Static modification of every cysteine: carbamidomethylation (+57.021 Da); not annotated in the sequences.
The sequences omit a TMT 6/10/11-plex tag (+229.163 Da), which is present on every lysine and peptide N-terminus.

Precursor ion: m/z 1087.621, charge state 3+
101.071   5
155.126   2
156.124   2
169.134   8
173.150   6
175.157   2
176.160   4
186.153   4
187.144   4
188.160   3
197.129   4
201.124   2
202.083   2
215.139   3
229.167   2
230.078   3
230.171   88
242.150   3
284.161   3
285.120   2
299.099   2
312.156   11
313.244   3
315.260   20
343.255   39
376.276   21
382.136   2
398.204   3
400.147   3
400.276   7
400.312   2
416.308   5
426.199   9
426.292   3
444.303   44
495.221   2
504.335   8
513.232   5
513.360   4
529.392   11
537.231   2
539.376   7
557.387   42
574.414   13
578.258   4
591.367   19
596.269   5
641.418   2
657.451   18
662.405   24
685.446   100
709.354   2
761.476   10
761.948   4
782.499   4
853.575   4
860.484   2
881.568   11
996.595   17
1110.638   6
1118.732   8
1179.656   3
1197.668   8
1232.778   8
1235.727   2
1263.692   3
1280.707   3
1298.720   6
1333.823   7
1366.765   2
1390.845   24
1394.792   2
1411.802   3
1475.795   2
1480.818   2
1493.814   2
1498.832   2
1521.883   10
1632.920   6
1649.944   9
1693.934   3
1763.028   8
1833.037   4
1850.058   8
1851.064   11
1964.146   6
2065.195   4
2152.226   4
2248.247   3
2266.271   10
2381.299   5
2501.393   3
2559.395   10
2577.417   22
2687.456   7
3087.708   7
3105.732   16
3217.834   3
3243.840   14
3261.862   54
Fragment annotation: 376.276: y1, 504.335: y2, 591.367: y3, 662.405: y4, 761.476: y5, 1118.732: y6, 1232.778: y7, 1333.823: y8, 1390.845: y9, 1521.883: y10, 1649.944: y11, 1763.028: y12, 1850.058: y13, 343.255: b1, 444.303: b2, 557.387: b3, 685.446: b4, 782.499: b5, 881.568: b6, 996.595: b7, 1110.638: b8, 1197.668: b9, 1298.720: b10, 1411.802: b11, 1498.832: b12, 1632.920: y11-NH3, 1833.037: y13-NH3, 2248.247: y17-NH3, 2559.395: y20-NH3, 2687.456: y21-NH3, 426.292: b2-H2O, 539.376: b3-H2O, 1179.656: b9-H2O, 1280.707: b10-H2O, 1480.818: b12-H2O, 315.260: a1, 416.308: a2, 529.392: a3, 657.451: a4, 853.575: a6, 169.134: internal-PV-CO, 187.144: internal-TL-CO, 197.129: internal-PV, 201.124: internal-IS, 202.083: internal-NS, 215.139: internal-TL, 230.078: internal-DN, 242.150: internal-LQ, 312.156: internal-PVD, 426.199: internal-PVDN, 513.232: internal-PVDNS, 101.071: imm Q, 230.171: intact tag, 1851.064: y13 13C
Interpretation: LTLQPVDNSTISLQMGTNKVASQK
Posterior probability: 99%
PTMs: only the fixed ones
Chemical formula: C133[13C]12H249N34[15N]3O44S
Theoretical neutral mass: 3259.8418 Da
Intensity explained: 73%
Cleavages seen: 23 of 23
Protein match: Calponin-3 (CNN3, Q15417)
Taxon: Homo sapiens
Observed mass: 3259.841 Da

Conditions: Taxon: Homo sapiens. Experimental condition: strain: iPSC line with NKX2-1 GFP and SFTPC tdTomato reporters; material: iPSC-derived alveolar epithelial type 2 cells; genotype: doxycycline-inducible KRAS G12D in AAVS1; extract: whole proteome; tmt mix: doxycycline vs vehicle. Protein digestion was performed with trypsin. Spectra from Q Exactive HF-X. Fragment m/z values are singly charged equivalents where a charge could be assigned, and as recorded otherwise.